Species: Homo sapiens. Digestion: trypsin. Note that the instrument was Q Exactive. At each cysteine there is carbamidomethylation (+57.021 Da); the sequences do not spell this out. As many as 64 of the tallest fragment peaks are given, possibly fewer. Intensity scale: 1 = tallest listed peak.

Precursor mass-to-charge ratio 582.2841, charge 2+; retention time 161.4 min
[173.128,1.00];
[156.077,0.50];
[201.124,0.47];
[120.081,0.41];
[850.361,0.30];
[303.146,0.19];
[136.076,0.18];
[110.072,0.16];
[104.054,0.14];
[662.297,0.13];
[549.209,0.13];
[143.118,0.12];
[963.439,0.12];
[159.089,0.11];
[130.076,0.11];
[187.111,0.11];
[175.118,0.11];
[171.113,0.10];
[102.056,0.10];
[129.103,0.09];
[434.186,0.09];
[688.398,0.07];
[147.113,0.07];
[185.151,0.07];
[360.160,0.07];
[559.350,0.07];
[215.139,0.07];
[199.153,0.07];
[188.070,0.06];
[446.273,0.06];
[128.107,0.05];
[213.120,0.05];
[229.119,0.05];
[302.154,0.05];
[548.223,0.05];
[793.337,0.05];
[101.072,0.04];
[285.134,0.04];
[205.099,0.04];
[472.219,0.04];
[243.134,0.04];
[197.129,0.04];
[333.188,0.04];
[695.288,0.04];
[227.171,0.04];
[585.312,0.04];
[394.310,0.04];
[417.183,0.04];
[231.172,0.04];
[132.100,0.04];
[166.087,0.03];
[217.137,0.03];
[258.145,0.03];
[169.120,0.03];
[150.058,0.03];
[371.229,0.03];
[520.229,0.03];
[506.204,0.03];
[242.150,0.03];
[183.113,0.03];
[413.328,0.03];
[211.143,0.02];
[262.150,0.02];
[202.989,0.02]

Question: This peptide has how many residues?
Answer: The peptide has 10 residues.

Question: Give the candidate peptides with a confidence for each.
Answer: SIIGMIDMFH
Estimated confidence: confident
Other possibilities: n/a

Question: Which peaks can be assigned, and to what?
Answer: y1 (156.08), y2 (303.15), y3 (434.19), y4 (549.21), y5 (662.30), y6 (793.34), y7 (850.36), y8 (963.44), b2 (201.12), b4 (371.23), y2-18 (285.13), b2-18 (183.11), a2 (173.13), IG-28 internal (143.12), IG internal (171.11), ID internal (229.12), IGM internal (302.15), MID internal (360.16), GMID internal (417.18), imm M (104.05), imm H (110.07), imm F (120.08)

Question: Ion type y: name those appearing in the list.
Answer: y1, y2, y3, y4, y5, y6, y7 and y8.

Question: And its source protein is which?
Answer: Protein S100-A7A (S100A7A, Q86SG5), residues 9 to 18; it is shared, with other genes numbering 1.

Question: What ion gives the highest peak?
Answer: That's a2 at m/z 173.128, in other words the first 2 residues (SI), charge 1+, minus CO.